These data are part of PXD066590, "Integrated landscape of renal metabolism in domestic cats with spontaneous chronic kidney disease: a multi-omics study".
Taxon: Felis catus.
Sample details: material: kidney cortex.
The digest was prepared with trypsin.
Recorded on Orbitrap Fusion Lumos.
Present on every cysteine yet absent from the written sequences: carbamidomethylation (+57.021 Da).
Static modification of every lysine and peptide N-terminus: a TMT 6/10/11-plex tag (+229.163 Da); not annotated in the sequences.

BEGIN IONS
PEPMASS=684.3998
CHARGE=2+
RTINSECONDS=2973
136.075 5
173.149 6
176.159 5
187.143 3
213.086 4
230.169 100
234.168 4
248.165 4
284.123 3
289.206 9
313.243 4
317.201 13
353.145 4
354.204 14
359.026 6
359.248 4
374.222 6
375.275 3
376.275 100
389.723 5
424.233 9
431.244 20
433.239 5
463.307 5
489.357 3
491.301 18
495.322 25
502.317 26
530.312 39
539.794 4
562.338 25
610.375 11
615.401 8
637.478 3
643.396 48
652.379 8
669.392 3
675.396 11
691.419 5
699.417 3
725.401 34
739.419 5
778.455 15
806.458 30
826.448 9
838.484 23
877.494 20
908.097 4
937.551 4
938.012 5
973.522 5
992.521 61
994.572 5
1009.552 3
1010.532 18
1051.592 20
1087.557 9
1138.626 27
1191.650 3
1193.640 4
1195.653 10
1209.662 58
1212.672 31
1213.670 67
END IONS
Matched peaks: y(1) (376.275); y(2) (491.301); y(3) (562.338); y(4) (725.401); y(5) (838.484); y(6) (937.551); y(7) (994.572); y(8) (1051.592); b(1) (317.201); b(2) (374.222); b(3) (431.244); b(4) (530.312); b(5) (643.396); b(6) (806.458); b(7) (877.494); b(8) (992.521); y(1)-17 (359.248); a(1) (289.206); a(4) (502.317); a(5) (615.401); precursor-18^2+ (675.396); imm(Y) (136.075); intact tag (230.169)
Candidates:
- SGGVLYADK, 99%
PTMs: only the fixed ones | Theoretical neutral mass: 1366.7862 Da | Precursor error: -0.9 ppm | Bonds covered: 8 of 8 | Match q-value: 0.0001 | Source protein: FAD dependent oxidoreductase domain-containing protein (PIPOX, A0ABI8ALK1) | Position in protein: 145-153 | Protein's organism: Felis catus | Precursor neutral mass: 1366.785 Da | Order not fixed by the main ion series: none